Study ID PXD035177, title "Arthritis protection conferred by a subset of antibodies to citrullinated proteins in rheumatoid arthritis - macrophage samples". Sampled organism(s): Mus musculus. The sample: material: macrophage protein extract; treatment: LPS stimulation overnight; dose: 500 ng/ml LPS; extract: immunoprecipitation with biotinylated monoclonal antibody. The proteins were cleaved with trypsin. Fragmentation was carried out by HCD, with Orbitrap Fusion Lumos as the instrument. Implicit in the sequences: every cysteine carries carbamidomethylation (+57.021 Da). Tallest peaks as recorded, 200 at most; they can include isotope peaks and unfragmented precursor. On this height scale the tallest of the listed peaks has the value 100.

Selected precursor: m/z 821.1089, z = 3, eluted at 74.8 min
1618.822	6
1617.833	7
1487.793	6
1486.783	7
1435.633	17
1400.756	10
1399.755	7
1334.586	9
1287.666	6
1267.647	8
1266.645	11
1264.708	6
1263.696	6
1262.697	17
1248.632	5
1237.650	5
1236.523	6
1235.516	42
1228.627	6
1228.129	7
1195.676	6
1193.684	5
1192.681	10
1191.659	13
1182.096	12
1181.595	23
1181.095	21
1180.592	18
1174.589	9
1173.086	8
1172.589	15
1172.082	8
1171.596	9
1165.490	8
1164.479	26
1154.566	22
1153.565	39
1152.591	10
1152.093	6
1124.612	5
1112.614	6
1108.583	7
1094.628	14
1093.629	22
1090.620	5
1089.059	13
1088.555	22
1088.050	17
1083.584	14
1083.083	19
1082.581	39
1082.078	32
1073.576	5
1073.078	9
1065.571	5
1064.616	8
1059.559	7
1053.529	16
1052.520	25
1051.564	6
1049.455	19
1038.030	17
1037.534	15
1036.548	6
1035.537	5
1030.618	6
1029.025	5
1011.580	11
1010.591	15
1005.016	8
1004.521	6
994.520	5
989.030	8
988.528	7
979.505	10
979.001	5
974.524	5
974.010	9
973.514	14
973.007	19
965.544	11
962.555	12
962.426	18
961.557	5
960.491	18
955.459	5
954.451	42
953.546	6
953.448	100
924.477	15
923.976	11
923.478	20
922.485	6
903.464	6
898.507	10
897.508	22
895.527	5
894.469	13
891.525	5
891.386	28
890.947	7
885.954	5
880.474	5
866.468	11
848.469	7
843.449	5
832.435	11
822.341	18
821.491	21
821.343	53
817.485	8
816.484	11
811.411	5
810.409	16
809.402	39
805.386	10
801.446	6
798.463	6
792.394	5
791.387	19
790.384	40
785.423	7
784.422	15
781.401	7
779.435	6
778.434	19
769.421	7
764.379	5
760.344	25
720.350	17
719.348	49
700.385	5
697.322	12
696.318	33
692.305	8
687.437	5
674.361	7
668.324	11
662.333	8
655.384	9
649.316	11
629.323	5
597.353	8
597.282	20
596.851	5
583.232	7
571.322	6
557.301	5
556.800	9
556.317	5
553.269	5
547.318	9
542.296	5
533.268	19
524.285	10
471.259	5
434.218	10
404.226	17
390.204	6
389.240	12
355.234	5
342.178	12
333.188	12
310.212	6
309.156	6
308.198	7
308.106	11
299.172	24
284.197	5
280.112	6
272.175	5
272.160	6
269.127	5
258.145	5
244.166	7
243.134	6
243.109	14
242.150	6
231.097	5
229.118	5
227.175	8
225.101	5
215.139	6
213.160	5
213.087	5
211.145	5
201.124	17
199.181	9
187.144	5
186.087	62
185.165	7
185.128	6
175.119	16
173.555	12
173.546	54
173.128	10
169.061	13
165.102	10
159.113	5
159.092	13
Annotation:
ion	m/z
y1 +R	175.119
y3 +GT	333.188
y4 +A	404.226
y5 +E	533.268
y6 +W	719.348
y7 +A	790.384
y8 +Y	953.448
y9 +V	1052.520
y10 +T	1153.565
y11 +L	1266.645
y19^2+	1082.078
b2 +AN	186.087
b3 +L	299.172
b7	769.421
b9 +AL	953.546
b11 +EL	1195.676
y11-H2O	1248.632
y19-H2O^2+	1073.078
b2-NH3	169.061
b10-NH3	1065.571
int LPP	308.198
int PPLY	471.259
int PPLYA	542.296
int PPLYAL	655.384
W immonium	159.092
y6 isotope	720.350
y7 isotope	791.387
y7 2nd isotope	792.394
y8 isotope	954.451
y8 2nd isotope	955.459
y9 isotope	1053.529
y19-H2O^2+ isotope	1073.576
y19^2+ isotope	1082.581
y19^2+ 2nd isotope	1083.083
y19^2+ 3rd isotope	1083.584
y10 isotope	1154.566
y11 isotope	1267.647
Best candidate: ANLPPLYALELLTVYAWEAGTR (very high)
Monoisotopic mass: 2460.3053 Da; Cleavages seen: 14 of 21; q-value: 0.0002; Measured neutral mass: 2460.305 Da; Order not fixed by the main ion series: A1-N2, P4-Y7, A8-L9, E10-L11, G20-T21